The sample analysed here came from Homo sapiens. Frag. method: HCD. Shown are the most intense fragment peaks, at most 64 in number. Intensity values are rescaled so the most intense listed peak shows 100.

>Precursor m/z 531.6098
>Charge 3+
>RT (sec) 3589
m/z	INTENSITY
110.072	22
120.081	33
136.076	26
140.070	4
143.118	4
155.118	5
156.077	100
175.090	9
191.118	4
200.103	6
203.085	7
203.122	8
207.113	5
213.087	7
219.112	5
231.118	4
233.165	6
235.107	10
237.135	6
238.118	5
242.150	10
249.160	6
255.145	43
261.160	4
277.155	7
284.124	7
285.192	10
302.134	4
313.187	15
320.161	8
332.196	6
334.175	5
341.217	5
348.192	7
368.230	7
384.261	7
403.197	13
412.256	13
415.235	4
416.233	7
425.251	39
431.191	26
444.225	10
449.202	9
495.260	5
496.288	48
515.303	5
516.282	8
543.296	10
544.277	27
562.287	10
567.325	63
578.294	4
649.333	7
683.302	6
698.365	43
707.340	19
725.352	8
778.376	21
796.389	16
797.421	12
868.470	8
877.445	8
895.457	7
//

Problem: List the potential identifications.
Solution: ETAFIYAVMAAGLVH (confidence 99%)

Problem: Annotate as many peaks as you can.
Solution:
- y_1 +H, 156.077
- y_2 +V, 255.145
- y_3 +L, 368.230
- y_4 +G, 425.251
- y_5 +A, 496.288
- y_6 +A, 567.325
- y_7 +M, 698.365
- y_9 +AV, 868.470
- b_3 +ETA, 302.134
- b_4 +F, 449.202
- b_5 +I, 562.287
- b_6 +Y, 725.352
- b_7 +A, 796.389
- b_8 +V, 895.457
- y_2-H2O, 237.135
- b_2-H2O, 213.087
- b_3-H2O, 284.124
- b_4-H2O, 431.191
- b_5-H2O, 544.277
- b_6-H2O, 707.340
- b_7-H2O, 778.376
- b_8-H2O, 877.445
- internal MA-CO, 175.090
- internal AF-CO, 191.118
- internal AAG, 200.103
- internal MA, 203.085
- internal VM-CO, 203.122
- internal YA-CO, 207.113
- internal AF, 219.112
- internal VM, 231.118
- internal FI-CO, 233.165
- internal YA, 235.107
- internal AGL, 242.150
- internal IY-CO, 249.160
- internal FI, 261.160
- internal IY, 277.155
- internal AAGL, 313.187
- internal TAF, 320.161
- internal AFI, 332.196
- internal YAV, 334.175
- internal AGLV, 341.217
- internal IYA, 348.192
- internal AFIY, 495.260
- imm. H, 110.072
- imm. F, 120.081
- imm. Y, 136.076

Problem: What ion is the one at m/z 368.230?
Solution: That peak, m/z 368.230, is y_3: the last 3 residues (LVH), charge 1+.

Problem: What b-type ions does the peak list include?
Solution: b3, b4, b5, b6, b7 and b8.

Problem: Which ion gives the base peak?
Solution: That peak, m/z 156.077, is y_1: the last residue (H), charge 1+.

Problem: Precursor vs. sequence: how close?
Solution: Calculation gives m/z 531.6096, hence an error of +0.5 ppm.